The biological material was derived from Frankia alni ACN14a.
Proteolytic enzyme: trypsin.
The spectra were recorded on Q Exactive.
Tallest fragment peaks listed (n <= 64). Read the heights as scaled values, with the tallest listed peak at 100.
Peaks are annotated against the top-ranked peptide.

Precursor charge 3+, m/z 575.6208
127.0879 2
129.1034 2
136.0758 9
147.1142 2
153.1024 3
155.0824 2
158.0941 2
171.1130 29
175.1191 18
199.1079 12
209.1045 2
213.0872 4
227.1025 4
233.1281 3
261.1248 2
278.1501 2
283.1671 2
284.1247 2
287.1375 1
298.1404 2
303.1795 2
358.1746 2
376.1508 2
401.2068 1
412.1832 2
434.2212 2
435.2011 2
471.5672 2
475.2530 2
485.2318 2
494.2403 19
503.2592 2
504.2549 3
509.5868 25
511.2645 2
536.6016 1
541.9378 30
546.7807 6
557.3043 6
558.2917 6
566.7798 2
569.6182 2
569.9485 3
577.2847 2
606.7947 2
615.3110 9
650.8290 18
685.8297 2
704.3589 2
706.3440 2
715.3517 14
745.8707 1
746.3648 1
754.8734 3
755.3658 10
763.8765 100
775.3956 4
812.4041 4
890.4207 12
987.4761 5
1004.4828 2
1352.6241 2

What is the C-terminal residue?
Arginine (R)

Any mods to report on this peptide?
No modifications to list.

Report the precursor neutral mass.
Multiplying (m/z − 1.00728) by 3 gives a neutral mass of 1723.841 Da.

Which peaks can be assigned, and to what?
158.09: y1-17
171.11: a2
175.12: y1
199.11: b2
209.10: internal AH
227.10: internal PE
278.15: b3-18
283.17: y4^2
298.14: internal PEA
435.20: internal PEAH
509.59: y13^3
511.26: y8^2
541.94: y14^3
546.78: y9^2
569.62: parent-18^3
569.95: parent-17^3
606.79: y10-17^2
615.31: y10^2
650.83: y11^2
706.34: y12-18^2
715.35: y12^2
754.87: y13-18^2
755.37: y13-17^2
763.88: y13^2
812.40: y14^2
1004.48: y8-17

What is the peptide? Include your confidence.
TPPEAHAAQQESFRR
Confidence in the match: firm, 99%
Other possibilities: none found